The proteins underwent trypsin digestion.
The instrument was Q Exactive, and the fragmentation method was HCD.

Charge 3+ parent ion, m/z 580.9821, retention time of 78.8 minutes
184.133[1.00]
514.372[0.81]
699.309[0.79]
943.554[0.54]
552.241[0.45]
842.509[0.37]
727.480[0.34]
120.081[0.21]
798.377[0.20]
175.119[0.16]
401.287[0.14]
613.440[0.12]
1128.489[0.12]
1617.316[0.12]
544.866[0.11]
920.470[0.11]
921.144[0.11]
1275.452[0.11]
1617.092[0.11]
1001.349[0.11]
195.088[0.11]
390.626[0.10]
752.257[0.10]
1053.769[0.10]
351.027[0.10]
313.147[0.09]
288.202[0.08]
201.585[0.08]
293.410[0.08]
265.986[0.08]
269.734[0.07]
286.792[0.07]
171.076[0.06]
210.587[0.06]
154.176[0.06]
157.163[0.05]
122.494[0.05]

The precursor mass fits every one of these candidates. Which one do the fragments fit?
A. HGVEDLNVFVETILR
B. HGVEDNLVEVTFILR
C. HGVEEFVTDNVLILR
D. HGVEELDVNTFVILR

Answer: C
Per candidate, the matched b and y ions number 4 for A, 4 for B, 13 for C and 5 for D.

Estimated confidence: very high
Peak identities: immonium F at 120.08, y1 at 175.12, b2 at 195.09, y2 at 288.20, y3 at 401.29, y4 at 514.37, b5 at 552.24, y5 at 613.44, b6 at 699.31, y6 at 727.48, b7 at 798.38, y7 at 842.51, y8 at 943.55, b10 at 1128.49